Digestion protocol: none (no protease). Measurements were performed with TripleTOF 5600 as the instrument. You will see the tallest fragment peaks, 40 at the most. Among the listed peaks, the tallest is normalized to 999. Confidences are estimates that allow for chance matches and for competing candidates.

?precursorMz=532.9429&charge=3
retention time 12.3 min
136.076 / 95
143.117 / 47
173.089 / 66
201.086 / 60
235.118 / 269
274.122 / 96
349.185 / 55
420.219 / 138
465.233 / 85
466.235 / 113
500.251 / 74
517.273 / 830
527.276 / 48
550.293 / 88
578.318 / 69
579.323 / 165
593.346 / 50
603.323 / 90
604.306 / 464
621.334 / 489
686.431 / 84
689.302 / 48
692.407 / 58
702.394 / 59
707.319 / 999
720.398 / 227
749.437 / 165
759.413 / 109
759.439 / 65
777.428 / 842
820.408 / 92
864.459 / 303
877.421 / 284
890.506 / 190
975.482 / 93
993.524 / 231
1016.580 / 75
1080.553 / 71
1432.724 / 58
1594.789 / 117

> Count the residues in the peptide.
Its length is 16 residues.

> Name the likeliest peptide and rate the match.
  HPTTLAVGICSPASRS, probability 0.99

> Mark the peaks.
349.185: y3 +SRS
420.219: y4 +A
517.273: y5 +P
604.306: y6 +S
707.319: y7 +C
820.408: y8 +I
877.421: y9 +G
235.118: b2 +HP
550.293: b5 +TTL
621.334: b6 +A
720.398: b7 +V
777.428: b8 +G
890.506: b9 +I
993.524: b10 +C
1080.553: b11 +S
500.251: y5-NH3
689.302: y7-H2O
603.323: b6-H2O
702.394: b7-H2O
759.413: b8-H2O
593.346: a6
692.407: a7
749.437: a8
527.276: precursor-NH3³⁺
274.122: int GIC

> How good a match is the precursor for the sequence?
Theoretical m/z = 532.9436, thus error = -1.3 ppm.

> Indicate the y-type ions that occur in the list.
y3, y4, y5, y6, y7, y8 and y9.

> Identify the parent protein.
CD70 antigen (CD70, P32970), residues 124 to 139.

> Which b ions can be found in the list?
b2, b5, b6, b7, b8, b9, b10 and b11.